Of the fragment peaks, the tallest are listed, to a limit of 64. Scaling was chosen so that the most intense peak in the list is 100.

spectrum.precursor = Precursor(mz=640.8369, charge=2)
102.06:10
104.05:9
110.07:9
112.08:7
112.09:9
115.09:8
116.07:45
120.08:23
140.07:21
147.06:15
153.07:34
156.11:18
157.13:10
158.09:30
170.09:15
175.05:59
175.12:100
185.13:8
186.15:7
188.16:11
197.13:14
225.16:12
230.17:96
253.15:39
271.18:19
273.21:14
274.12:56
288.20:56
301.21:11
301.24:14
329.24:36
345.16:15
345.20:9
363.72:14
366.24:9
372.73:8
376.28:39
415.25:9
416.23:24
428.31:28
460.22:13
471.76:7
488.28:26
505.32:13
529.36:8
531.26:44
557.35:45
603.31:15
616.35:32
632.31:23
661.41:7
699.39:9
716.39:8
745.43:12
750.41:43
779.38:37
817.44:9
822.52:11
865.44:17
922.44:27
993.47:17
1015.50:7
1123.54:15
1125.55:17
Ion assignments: 175.12 -> y1 | 288.20 -> y2 | 750.41 -> y6 | 865.44 -> y7 | 301.21 -> b1 | 416.23 -> b2 | 531.26 -> b3 | 632.31 -> b4 | 779.38 -> b5 | 922.44 -> b6 | 993.47 -> b7 | 158.09 -> y1-NH3 | 271.18 -> y2-NH3 | 273.21 -> a1 | 112.09 -> imm. R-NH3 | 120.08 -> imm. F | 230.17 -> intact tag
Best candidate: (+229.16)-ADDTFE(+14.02)ALR
Confidence in the match: very likely
Could also be: n/a
PTMs: a TMT 6/10/11-plex tag on the N-terminus and methylation on E6
Error: -1.5 ppm
Intensity explained: 41%
Cleavages seen: 8 of 8
Neutral mass: 1279.659 Da
Residues the ladder does not order: none

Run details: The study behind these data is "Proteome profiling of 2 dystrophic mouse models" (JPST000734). Sample organism: Mus musculus. Conditions of this sample: strain: C57BL/6 background; material: tibialis anterior muscle; health: mixed: healthy and Duchenne muscular dystrophy models; time: 80 weeks of age; multiplexed genotypes: wild type, mdx, mdx52 (3 mice each); fraction: IEF fraction 20. The digestion used trypsin. Spectra were acquired by HCD fragmentation; the instrument was Q Exactive.